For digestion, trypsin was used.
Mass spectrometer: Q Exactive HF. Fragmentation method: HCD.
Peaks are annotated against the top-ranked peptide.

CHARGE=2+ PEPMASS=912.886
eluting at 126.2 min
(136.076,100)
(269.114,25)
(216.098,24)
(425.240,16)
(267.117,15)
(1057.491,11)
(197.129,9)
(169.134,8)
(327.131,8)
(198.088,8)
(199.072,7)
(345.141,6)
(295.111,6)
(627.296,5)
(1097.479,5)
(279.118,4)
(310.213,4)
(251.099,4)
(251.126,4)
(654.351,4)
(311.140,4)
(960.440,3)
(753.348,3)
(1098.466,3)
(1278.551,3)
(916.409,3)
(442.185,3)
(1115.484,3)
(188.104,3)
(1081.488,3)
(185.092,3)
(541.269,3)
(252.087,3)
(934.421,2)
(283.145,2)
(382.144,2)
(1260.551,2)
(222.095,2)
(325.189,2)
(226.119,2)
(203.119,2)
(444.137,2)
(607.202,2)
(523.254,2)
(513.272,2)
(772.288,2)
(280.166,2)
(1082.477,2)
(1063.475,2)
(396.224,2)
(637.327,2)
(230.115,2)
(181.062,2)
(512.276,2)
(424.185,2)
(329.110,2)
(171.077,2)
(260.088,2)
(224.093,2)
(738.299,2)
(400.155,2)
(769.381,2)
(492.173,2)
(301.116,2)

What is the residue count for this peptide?
It contains 16 residues.

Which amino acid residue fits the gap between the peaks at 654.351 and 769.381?
Gap of 115.030 observed, consistent with residue mass 115.027 for aspartate (D).

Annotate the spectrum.
y2 = 269.114, y3 = 400.155, b2 = 216.098, b3 = 345.141, b5 = 541.269, b6 = 654.351, b7 = 769.381, b11 = 1115.484, b12 = 1278.551, y2-H2O = 251.099, y3-H2O = 382.144, b2-H2O = 198.088, b2-NH3 = 199.072, b3-H2O = 327.131, b4-H2O = 424.185, b5-H2O = 523.254, b6-NH3 = 637.327, b11-H2O = 1097.479, b11-NH3 = 1098.466, b12-H2O = 1260.551, a2 = 188.104, internal PV-CO = 169.134, internal PV = 197.129, internal SDG = 260.088, internal MY-CO = 267.117, internal FM = 279.118, internal YF-CO = 283.145, internal MY = 295.111, internal PVL = 310.213, internal YF = 311.140, internal PVLD = 425.240, internal PVLDS = 512.276, internal PVLDSD = 627.296, Imm-Y = 136.076

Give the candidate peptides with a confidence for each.
1. NTEPVLDSDGSYFMYS: high, 99%